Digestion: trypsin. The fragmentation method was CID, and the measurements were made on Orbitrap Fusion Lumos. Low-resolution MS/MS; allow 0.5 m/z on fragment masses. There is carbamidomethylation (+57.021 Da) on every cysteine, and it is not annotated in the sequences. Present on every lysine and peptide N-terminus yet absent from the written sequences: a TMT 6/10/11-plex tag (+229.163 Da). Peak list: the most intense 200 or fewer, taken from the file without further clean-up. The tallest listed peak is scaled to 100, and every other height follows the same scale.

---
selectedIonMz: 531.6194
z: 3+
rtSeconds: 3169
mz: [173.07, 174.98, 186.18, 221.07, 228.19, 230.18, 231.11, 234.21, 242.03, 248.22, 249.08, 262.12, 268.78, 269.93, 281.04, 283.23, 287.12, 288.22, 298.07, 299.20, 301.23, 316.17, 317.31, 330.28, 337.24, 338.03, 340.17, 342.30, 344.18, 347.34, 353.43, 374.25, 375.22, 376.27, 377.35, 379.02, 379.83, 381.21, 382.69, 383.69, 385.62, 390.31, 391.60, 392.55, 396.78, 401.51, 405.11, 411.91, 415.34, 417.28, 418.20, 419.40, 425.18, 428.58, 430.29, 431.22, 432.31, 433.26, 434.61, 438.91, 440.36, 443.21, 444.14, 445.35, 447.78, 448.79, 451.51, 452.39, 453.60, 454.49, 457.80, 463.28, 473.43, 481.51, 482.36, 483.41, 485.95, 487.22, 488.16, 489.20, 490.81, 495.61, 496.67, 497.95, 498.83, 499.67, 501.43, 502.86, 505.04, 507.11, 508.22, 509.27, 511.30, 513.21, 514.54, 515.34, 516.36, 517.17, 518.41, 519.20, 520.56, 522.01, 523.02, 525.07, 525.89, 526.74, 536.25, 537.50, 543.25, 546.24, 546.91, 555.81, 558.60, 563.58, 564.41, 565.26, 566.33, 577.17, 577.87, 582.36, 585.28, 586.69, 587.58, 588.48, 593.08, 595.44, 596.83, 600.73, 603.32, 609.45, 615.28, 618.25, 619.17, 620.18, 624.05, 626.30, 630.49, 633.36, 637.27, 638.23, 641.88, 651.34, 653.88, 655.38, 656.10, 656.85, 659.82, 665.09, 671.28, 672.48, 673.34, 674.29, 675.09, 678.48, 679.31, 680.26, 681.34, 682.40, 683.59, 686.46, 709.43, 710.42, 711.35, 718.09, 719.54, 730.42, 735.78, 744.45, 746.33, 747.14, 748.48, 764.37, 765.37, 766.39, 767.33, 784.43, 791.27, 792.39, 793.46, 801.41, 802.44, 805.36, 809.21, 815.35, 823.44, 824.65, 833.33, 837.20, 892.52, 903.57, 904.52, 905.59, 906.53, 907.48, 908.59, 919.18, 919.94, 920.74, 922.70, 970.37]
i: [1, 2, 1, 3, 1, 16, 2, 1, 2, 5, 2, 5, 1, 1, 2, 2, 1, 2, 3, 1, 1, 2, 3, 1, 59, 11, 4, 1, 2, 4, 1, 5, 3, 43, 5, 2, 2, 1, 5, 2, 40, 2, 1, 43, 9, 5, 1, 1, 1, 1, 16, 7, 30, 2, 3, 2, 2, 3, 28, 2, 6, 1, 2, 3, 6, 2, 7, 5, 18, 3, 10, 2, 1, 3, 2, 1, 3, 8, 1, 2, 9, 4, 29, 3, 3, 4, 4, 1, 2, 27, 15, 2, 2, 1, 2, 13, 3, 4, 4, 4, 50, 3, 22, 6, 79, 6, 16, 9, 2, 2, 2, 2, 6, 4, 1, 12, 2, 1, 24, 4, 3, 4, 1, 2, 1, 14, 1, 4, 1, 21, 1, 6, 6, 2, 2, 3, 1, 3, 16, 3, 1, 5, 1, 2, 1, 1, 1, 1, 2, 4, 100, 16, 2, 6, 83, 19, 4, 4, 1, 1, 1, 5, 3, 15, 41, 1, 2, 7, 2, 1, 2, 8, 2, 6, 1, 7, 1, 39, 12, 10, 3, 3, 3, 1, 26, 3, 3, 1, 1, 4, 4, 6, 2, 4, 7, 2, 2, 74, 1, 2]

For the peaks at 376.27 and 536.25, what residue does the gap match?
The peaks are 159.98 apart, matching cysteine (C) with carbamidomethylation with residue mass 160.03.

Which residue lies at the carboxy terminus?
K, that is, lysine.

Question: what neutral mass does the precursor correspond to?
Using (m/z − 1.00728) × 3, the mass is 1591.836 Da.

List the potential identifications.
GMFNIQHCK
Confidence: 99%
Lower-ranked matches: none close

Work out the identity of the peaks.
337.24 is y3++ | 376.27 is y1 | 377.35 is y1 13C | 392.55 is y7+++ | 396.78 is b5++ | 418.20 is b2 | 457.80 is y5++ | 525.89 is p-H2O+++ | 536.25 is y2 | 565.26 is b3 | 566.33 is b3 13C | 609.45 is b8++ | 673.34 is y3 | 674.29 is y3 13C | 679.31 is b4 | 680.26 is b4 13C | 792.39 is b5 | 793.46 is b5 13C | 801.41 is y4 | 802.44 is y4 13C

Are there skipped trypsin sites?
None present.